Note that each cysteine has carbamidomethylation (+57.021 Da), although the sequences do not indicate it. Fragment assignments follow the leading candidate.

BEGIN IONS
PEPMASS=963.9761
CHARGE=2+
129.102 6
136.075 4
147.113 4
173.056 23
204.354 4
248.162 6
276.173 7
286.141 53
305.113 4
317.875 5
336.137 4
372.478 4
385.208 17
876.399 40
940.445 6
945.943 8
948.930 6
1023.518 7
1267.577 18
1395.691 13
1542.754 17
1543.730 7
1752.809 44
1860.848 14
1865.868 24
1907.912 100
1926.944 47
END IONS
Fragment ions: b2 at 286.141, parent at 1926.944, b1 at 173.056, y11 at 1267.577, b3 at 385.208, y13 at 1542.754, y12 at 1395.691, y9 at 1023.518, y1-H2O at 129.102, y2 at 248.162, immonium Y at 136.075, y1 at 147.113
Likeliest peptide: (+43.01)-ELVFKEDGQEYAQVTK [90%]
Molecular formula: C85H131N21O30
Monoisotopic mass: 1925.9371 Da
Mass error: +0.3 ppm
Share of listed intensity explained: 44%
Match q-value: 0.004

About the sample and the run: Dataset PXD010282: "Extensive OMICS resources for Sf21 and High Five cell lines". Species in the dataset: Spodoptera frugiperda and Trichoplusia ni. The enzyme used for digestion was trypsin. Where isotope peaks gave a fragment's charge, it was converted to its singly charged m/z.